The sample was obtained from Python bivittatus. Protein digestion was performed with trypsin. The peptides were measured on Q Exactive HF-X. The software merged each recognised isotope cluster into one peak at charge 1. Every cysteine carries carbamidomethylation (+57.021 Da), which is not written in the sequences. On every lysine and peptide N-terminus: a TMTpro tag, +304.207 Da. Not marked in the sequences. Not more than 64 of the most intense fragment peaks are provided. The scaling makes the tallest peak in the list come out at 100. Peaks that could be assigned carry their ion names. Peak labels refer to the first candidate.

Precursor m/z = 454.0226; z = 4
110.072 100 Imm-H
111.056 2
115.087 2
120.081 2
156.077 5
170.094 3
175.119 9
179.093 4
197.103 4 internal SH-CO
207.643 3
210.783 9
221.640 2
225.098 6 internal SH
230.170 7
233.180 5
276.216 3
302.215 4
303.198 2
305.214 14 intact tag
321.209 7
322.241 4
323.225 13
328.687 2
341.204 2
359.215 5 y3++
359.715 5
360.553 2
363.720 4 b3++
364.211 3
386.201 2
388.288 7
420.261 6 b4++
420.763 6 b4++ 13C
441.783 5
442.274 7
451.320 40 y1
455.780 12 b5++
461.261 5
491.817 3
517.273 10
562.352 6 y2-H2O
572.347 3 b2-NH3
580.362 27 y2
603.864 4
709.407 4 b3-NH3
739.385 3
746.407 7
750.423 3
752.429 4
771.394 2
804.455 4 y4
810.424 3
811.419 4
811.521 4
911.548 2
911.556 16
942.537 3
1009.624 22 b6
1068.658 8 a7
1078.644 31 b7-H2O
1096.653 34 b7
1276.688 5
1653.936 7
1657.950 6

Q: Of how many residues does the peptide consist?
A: It has 10 residues.

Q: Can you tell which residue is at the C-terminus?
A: That is lysine (K).

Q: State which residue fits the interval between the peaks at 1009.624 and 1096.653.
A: They sit 87.029 apart, and that matches serine (S) (residue mass 87.032).

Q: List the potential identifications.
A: RQHLAVSHEK [almost certain]